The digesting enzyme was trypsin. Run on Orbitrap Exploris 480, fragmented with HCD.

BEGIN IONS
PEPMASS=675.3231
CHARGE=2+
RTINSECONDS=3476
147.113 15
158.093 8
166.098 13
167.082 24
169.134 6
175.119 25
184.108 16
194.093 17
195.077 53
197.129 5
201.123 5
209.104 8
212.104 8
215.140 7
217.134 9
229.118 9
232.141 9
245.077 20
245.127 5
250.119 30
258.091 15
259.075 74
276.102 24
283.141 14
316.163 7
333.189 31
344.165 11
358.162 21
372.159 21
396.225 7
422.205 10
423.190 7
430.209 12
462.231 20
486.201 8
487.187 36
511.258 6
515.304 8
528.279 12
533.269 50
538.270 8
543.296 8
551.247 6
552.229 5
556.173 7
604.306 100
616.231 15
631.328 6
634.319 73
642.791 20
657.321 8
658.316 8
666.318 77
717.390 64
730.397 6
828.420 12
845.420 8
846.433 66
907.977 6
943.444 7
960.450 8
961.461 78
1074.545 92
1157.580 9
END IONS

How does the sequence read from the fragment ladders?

A precursor at m/z 675.3231 with charge 2+ means a neutral mass of 1348.632 Da.

y ions, from the C-terminus, starting at water plus a proton (19.018):
y1 175.119: +156.101 = R
y2 232.141: +57.022 = G
y3 333.189: +101.048 = T
y4 462.231: +129.042 = E
y5 533.269: +71.038 = A
y6 604.306: +71.037 = A
y7 717.390: +113.084 = L/I
y8 846.433: +129.043 = E
y9 961.461: +115.028 = D
y10 1074.545: +113.084 = L/I
What is left from the last y ion to MH+: 275.09 = a gap (could be M(+15.99) + Q, in either order)

Putting the steps together: <275.09>LDELAAETGR. This is not a full sequence. L is written for L/I.

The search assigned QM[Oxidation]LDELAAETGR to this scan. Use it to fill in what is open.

The gap of 275.09 is QM[Oxidation], calculated 275.094.
Its calculated mass is 1348.629 Da, and the precursor gives 1348.632.

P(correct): 99%
What each peak is:
- 158.093: y1-NH3
- 175.119: y1
- 201.123: internal LD-CO
- 212.104: b2-CH4SO
- 229.118: internal LD
- 232.141: y2
- 245.077: internal DE
- 258.091: b2-H2O
- 259.075: b2-NH3
- 276.102: b2
- 316.163: y3-NH3
- 333.189: y3
- 358.162: internal LDE
- 372.159: b3-NH3
- 462.231: y4
- 486.201: b4-H2O
- 487.187: b4-NH3
- 533.269: y5
- 604.306: y6
- 616.231: b5-NH3
- 666.318: parent-H2O 2+
- 717.390: y7
- 828.420: y8-H2O
- 846.433: y8
- 943.444: y9-H2O
- 961.461: y9
- 1074.545: y10
- 1157.580: y11-CH4SO